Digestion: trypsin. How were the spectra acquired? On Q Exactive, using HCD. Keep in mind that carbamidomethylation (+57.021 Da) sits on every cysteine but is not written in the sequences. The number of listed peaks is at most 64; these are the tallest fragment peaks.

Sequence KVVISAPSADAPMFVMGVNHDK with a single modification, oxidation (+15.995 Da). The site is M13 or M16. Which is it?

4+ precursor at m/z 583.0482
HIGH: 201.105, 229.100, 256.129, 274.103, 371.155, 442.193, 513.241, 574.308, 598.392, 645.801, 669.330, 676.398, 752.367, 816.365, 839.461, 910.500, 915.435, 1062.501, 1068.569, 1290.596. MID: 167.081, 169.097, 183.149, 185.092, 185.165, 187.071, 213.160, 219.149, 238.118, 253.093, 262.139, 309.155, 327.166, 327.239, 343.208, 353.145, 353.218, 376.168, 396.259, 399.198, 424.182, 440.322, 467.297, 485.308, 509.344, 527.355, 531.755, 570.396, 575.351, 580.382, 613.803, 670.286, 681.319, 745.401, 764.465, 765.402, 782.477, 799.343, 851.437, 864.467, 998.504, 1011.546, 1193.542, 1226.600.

The peptide is KVVISAPSADAPMFVM(+15.99)GVNHDK, with the modification on M16. Fits M16, not M13: y7 at 816.365, y8 at 915.435 and y9 at 1062.501.

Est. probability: 0.99
Matched peaks: 238.12: internal SAP-H2O, 256.13: internal SAP, 262.14: y2, 274.10: internal SAD, 327.17: internal APSA, 327.24: b3, 371.16: internal PSAD, 376.17: internal PMF, 399.20: y3, 440.32: b4, 442.19: internal PSADA, 509.34: b5-H2O, 513.24: y4, 527.36: b5, 531.76: y9²⁺, 570.40: a6, 580.38: b6-H2O, 598.39: b6, 613.80: y11-CH4SO²⁺, 645.80: y11²⁺, 669.33: y6, 681.32: y12²⁺, 752.37: y7-CH4SO, 764.47: b8-H2O, 782.48: b8, 799.34: y7-NH3, 816.37: y7, 851.44: y8-CH4SO, 915.44: y8, 998.50: y9-CH4SO, 1062.50: y9, 1193.54: y10, 1226.60: y11-CH4SO, 1290.60: y11